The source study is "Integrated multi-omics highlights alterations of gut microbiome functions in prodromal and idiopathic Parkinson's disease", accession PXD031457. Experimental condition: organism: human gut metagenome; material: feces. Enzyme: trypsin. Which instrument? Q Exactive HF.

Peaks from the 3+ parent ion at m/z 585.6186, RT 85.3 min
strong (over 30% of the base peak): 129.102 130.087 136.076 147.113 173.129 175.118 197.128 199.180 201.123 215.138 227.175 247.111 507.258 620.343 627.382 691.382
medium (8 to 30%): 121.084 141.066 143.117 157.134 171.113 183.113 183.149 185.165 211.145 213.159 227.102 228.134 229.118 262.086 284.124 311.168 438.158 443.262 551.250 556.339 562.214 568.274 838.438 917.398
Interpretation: LGNPGEYDAFAINM[Oxidation]VK
Estimated probability: 90%
Other candidates: none in contention
Elemental formula: C78H119N19O25S | Mass error: -0.3 ppm | Explained intensity: 55% | Precursor neutral mass: 1753.834 Da | Stretches of unproven order: L1-G2, N3-E6, Y7-A9, N13-V15
Peak labels: 129.10 is y1-H2O; 130.09 is y1-NH3; 136.08 is immonium Y; 143.12 is a2; 147.11 is y1; 171.11 is b2; 284.12 is internal PGE; 443.26 is y4-CH4SO; 507.26 is y4; 551.25 is b6-NH3; 556.34 is y5-CH4SO; 562.21 is internal PGEYD; 568.27 is b6; 620.34 is y5; 627.38 is y6-CH4SO; 691.38 is y6; 838.44 is y7; 917.40 is b9